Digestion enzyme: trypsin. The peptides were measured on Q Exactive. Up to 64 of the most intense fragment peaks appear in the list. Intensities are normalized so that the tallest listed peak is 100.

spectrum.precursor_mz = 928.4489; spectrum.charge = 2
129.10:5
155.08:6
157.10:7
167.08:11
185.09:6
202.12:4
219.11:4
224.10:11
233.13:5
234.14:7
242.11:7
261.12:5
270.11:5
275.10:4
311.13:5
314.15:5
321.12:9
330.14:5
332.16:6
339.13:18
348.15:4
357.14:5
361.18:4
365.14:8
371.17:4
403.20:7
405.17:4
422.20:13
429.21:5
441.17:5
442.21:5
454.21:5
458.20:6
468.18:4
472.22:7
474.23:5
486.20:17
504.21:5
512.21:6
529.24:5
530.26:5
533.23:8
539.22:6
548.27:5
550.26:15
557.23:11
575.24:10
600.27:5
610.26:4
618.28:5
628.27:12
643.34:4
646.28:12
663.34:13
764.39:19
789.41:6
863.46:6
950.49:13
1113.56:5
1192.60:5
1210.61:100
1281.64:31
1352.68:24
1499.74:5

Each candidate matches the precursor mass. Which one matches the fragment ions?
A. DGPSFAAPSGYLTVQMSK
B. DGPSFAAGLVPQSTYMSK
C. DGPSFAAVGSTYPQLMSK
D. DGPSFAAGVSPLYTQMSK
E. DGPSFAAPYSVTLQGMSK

Candidate E, DGPSFAAPYSVTLQGMSK. Looking at matched b and y ions, we get 11 for A, 10 for B, 10 for C, 10 for D and 17 for E.

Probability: 0.99
Assignments:
129.10  y1-H2O
155.08  internal GP
157.10  internal PS-CO
167.08  internal PS-H2O
185.09  internal PS
219.11  internal FA
233.13  internal PY-CO
234.14  y2
242.11  a3
261.12  internal PY
270.11  b3
314.15  internal PSF-H2O
332.16  internal PSF
339.13  b4-H2O
348.15  y3-NH3
357.14  b4
403.20  internal PSFA
405.17  y4-NH3
422.20  y4
474.23  internal PSFAA
486.20  b5-H2O
504.21  b5
533.23  y5-NH3
548.27  internal PYSVT
550.26  y5
557.23  b6-H2O
575.24  b6
618.28  a7
628.27  b7-H2O
646.28  b7
663.34  y6
764.39  y7
863.46  y8
950.49  y9
1113.56  y10
1192.60  y11-H2O
1210.61  y11
1281.64  y12
1352.68  y13
1499.74  y14